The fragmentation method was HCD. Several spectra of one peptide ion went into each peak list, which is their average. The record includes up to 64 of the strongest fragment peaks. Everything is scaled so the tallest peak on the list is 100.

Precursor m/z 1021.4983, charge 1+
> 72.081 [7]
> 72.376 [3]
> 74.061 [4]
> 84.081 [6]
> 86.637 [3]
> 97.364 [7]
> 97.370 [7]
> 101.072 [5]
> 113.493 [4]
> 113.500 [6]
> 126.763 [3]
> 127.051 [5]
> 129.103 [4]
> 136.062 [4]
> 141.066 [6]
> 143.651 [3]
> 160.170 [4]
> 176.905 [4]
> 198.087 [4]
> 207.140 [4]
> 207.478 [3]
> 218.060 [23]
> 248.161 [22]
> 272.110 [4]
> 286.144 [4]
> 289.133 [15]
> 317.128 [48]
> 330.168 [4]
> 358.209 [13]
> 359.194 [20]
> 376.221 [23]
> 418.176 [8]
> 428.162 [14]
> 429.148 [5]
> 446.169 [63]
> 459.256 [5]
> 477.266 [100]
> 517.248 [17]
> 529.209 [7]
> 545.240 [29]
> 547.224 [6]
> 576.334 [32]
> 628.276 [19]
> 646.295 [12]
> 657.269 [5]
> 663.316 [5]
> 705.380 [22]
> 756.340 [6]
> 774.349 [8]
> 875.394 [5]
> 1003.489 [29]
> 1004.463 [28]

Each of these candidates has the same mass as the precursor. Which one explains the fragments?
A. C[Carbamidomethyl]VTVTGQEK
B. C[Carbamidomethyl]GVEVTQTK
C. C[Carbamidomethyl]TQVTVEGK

C[Carbamidomethyl]GVEVTQTK, choice B. How many b and y ions does each candidate match? 1 for A, 12 for B and 1 for C.

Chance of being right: 0.99
Peak assignments: V immonium = 72.081 | T immonium = 74.061 | K-NH3 immonium = 84.081 | Q immonium = 101.072 | y1-H2O = 129.103 | b2 = 218.060 | y2 = 248.161 | int GVE = 286.144 | a3 = 289.133 | b3 = 317.128 | int EVT = 330.168 | y3-H2O = 358.209 | y3 = 376.221 | a4 = 418.176 | b4-H2O = 428.162 | b4 = 446.169 | y4-H2O = 459.256 | y4 = 477.266 | a5 = 517.248 | b5 = 545.240 | y5 = 576.334 | b6-H2O = 628.276 | b6 = 646.295 | y6 = 705.380 | b7-H2O = 756.340 | b7 = 774.349 | b8 = 875.394 | p-H2O = 1003.489 | p-NH3 = 1004.463